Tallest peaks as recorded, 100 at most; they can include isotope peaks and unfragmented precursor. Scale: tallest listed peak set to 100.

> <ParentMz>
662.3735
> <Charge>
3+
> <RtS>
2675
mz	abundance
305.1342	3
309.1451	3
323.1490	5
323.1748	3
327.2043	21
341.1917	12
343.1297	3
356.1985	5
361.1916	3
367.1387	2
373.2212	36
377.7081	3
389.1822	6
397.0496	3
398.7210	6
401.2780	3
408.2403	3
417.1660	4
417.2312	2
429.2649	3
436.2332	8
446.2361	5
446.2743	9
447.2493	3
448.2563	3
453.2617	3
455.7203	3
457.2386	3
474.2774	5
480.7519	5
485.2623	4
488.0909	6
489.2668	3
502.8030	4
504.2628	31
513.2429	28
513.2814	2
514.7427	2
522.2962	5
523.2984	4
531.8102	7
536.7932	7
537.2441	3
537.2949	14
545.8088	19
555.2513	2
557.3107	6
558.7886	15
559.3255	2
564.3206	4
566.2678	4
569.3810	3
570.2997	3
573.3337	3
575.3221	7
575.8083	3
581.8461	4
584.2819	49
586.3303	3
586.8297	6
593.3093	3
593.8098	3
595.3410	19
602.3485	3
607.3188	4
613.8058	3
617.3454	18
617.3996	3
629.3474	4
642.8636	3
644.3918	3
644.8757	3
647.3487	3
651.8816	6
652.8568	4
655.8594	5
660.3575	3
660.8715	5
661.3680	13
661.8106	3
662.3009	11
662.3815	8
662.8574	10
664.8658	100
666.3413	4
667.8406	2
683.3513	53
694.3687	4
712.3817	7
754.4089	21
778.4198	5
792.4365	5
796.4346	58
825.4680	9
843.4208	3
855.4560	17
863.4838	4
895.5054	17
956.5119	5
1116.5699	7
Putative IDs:
1. NAHLKDLANLVIVAGDHGK, secure
Modified residues: none | Error: +6.7 ppm | Explained intensity: 42% | Cleavages seen: 12 of 18 | Order not fixed by the main ion series: N1-H3, D6-L7, G15-D16, H17-K19
Ions assigned:
341.19: y3 +HGK
513.24: y5 +GD
584.28: y6 +A
683.35: y7 +V
796.43: y8 +I
398.72: y8++
895.51: y9 +V
323.15: b3 +NAH
436.23: b4 +L
564.32: b5 +K
792.44: b7 +DL
863.48: b8 +A
489.27: b9++ +N
545.81: b10++ +L
595.34: b11++ +V
651.88: b12++ +I
566.27: y6-H2O
778.42: y8-H2O
644.88: y13-H2O++
305.13: b3-H2O
480.75: b9-NH3++
536.79: b10-H2O++
537.29: b10-NH3++
586.33: b11-H2O++
586.83: b11-NH3++
408.24: a4
327.20: int(NLV)
367.14: int(GDHG)

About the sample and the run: The sample was prepared from Hordeum vulgare. The digest was prepared with trypsin. Spectra from maXis.